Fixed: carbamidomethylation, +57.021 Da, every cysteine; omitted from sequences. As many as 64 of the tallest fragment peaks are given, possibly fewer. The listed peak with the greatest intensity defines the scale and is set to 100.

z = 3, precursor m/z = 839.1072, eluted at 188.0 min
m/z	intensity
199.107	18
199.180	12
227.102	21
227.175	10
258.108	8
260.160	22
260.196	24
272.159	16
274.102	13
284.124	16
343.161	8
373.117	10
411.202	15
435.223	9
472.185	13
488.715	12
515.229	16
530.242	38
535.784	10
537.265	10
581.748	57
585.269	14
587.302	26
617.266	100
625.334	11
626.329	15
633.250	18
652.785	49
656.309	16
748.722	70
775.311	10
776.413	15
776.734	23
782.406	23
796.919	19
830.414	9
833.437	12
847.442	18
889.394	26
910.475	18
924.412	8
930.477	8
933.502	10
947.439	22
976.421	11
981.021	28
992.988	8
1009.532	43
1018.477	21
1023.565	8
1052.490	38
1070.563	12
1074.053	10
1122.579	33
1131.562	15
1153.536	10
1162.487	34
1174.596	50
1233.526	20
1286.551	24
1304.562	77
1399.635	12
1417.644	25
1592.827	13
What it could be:
#1 VATPEGPGLTPALHPFTLEPDDLK [high]
Modifications: none
Formula: C115H179N27O36
Error: -0.3 ppm
Intensity explained: 30%
Cleavages seen: 11 of 23
Neutral mass: 2514.300 Da
Labelled peaks:
199.107	18	?
199.180	12	?
227.102	21	?
227.175	10	?
258.108	8	?
260.160	22	?
260.196	24	y2
272.159	16	b3
274.102	13	?
284.124	16	PEG internal
343.161	8	?
373.117	10	?
411.202	15	?
435.223	9	?
472.185	13	?
488.715	12	?
515.229	16	?
530.242	38	?
535.784	10	?
537.265	10	b6-H2O
581.748	57	?
585.269	14	?
587.302	26	y5
617.266	100	?
625.334	11	?
626.329	15	?
633.250	18	?
652.785	49	?
656.309	16	?
748.722	70	y21(3+)
775.311	10	?
776.413	15	?
776.734	23	?
782.406	23	y22(3+)
796.919	19	y14(2+)
830.414	9	?
833.437	12	p-NH3(3+)
847.442	18	y15(2+)
889.394	26	?
910.475	18	?
924.412	8	?
930.477	8	y8
933.502	10	?
947.439	22	?
976.421	11	?
981.021	28	y18(2+)
992.988	8	?
1009.532	43	y19(2+)
1018.477	21	?
1023.565	8	?
1052.490	38	?
1070.563	12	?
1074.053	10	y20(2+)
1122.579	33	y21(2+)
1131.562	15	?
1153.536	10	?
1162.487	34	?
1174.596	50	y10
1233.526	20	?
1286.551	24	?
1304.562	77	?
1399.635	12	?
1417.644	25	?
1592.827	13	y14
Probably co-isolated: TPTTEPDFSADAALIGA/2 at m/z 838.90, with 199.107 [b2], 260.160 [y3], 530.242 [b5], 889.394 [b8], 976.421 [b9], 1162.487 [b11], 1233.526 [b12], 1304.562 [b13], 1417.644 [b14]

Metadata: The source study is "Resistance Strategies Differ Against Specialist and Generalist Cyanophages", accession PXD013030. Conditions of this sample: organism: Synechococcus; treatment: uninfected. Digestion protease: trypsin. Instrument = Q Exactive; fragmentation = HCD.